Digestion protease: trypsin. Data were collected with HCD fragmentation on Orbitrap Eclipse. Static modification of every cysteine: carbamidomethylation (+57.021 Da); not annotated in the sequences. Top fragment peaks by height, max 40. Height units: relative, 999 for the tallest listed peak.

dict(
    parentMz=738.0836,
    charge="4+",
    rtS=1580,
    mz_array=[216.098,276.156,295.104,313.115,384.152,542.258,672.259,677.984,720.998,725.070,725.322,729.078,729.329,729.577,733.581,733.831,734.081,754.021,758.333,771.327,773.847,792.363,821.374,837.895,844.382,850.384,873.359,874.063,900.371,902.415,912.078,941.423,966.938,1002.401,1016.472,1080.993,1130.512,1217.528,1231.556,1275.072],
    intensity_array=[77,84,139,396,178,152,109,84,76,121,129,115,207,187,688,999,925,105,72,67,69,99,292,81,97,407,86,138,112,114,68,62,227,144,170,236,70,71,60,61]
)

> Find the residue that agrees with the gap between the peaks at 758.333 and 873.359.
For a gap of 115.026, the match is aspartate (D), with residue mass 115.027.

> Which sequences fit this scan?
QSNASSDVEVEEKETVSKEDTDHEEK
Assignment confidence: very strong

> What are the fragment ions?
[(216.098, "b2"), (276.156, "y2"), (313.115, "b3-NH3"), (384.152, "b4-NH3"), (542.258, "y4"), (672.259, "b7-H2O"), (677.984, "y17³⁺"), (720.998, "y18³⁺"), (733.581, "p-H2O⁴⁺"), (733.831, "p-NH3⁴⁺"), (734.081, "p-NH3⁴⁺ 13C"), (754.021, "y19³⁺"), (758.333, "y6"), (771.327, "b8-H2O"), (773.847, "y13²⁺"), (792.363, "y20³⁺"), (821.374, "y21³⁺"), (837.895, "y14²⁺"), (850.384, "y22³⁺"), (873.359, "y7"), (874.063, "y23³⁺"), (900.371, "b9-H2O"), (902.415, "y15²⁺"), (912.078, "y24³⁺"), (966.938, "y16²⁺"), (1002.401, "y8"), (1016.472, "y17²⁺"), (1080.993, "y18²⁺"), (1217.528, "y10"), (1231.556, "y21²⁺"), (1275.072, "y22²⁺")]